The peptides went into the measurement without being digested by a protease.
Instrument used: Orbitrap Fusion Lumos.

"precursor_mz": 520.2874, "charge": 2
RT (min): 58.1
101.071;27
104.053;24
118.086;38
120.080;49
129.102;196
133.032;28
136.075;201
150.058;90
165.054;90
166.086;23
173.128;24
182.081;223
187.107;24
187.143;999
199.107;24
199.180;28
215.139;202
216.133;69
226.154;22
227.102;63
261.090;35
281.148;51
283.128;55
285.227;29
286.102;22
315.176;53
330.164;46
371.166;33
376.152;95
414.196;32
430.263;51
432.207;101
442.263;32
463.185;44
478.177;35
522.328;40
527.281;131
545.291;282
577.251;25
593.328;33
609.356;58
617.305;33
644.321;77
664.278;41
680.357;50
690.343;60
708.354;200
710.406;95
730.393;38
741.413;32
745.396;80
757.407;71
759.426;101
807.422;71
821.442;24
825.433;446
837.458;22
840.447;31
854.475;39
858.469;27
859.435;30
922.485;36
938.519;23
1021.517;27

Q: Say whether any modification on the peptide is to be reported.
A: Modifications to report: none.

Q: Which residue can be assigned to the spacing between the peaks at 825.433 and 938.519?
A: The gap comes to 113.086. The residue that fits is leucine or isoleucine (L/I), residue mass 113.084.

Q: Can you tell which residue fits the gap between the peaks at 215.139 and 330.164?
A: Observed difference: 115.025. Matching residue: aspartate (D). Residue mass: 115.027.

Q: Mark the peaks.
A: 118.09 [y1] | 136.08 [immonium Y] | 187.14 [a2] | 215.14 [b2] | 216.13 [internal SK] | 281.15 [y2] | 330.16 [b3] | 430.26 [internal TSKL] | 432.21 [internal DTSK] | 522.33 [y4] | 609.36 [y5] | 710.41 [y6] | 741.41 [b7-H2O] | 759.43 [b7] | 807.42 [y7-H2O] | 825.43 [y7] | 922.49 [b8] | 938.52 [y8]

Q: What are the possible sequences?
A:
1) TLDTSKLYV | 0.99

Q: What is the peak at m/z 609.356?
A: m/z 609.356, ion y5, the last 5 residues (SKLYV), charge 1+.